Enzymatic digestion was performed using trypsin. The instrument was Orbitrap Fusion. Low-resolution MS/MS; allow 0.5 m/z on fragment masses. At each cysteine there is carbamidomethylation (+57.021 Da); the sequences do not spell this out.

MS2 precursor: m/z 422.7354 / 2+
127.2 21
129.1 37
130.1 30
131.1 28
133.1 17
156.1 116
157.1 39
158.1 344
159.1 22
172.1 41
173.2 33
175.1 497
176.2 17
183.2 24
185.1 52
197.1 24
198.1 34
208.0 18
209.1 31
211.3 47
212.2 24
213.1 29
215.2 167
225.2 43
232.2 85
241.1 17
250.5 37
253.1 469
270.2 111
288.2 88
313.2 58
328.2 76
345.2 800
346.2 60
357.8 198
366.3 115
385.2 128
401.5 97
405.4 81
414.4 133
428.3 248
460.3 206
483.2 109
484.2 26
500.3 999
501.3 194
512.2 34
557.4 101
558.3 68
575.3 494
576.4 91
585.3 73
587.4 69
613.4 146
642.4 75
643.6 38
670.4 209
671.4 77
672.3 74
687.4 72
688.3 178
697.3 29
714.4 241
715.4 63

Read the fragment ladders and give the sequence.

The precursor's neutral mass is 843.456 Da, given m/z 422.7354 and charge 2+.

The y series is read from the C-terminus and starts from water plus a proton (19.018):
y1 175.1: +156.1 = R
y2 232.2: +57.1 = G
y3 345.2: +113.0 = L/I
y4 460.3: +115.1 = D
y5 575.3: +115.0 = D
The gap from the last y ion to the whole peptide (MH+) is 269.2, which corresponds to a mass that would fit L/I + R

In the b series, reading runs from the N-terminus and begins at a proton (1.007):
b2 270.2: +269.2 = a mass that would fit L/I + R
b3 385.2: +115.0 = D
b4 500.3: +115.1 = D
b5 613.4: +113.1 = L/I
b6 670.4: +57.0 = G
The whole peptide (MH+ - H2O) lies 156.1 above the last b ion, matching R

Result: <269.2>DDLGR, incomplete where a mass is shown. L is written for L/I.

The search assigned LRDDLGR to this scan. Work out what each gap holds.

269.2 Da is LR, whose residues add up to 269.185.
Calculated mass 843.456 Da; observed 843.456 Da.

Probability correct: 99%
Ions assigned:
y1-17: 158.1
y1: 175.1
y2-17: 215.2
y2: 232.2
b2-17: 253.1
b2: 270.2
y5^2+: 288.2
y3-17: 328.2
y3: 345.2
y6^2+: 366.3
b3: 385.2
y4: 460.3
b4-17: 483.2
b4-17 isotope: 484.2
b4: 500.3
b4 isotope: 501.3
y5: 575.3
y5 isotope: 576.4
b5: 613.4
a6: 642.4
b6: 670.4
b6 isotope: 671.4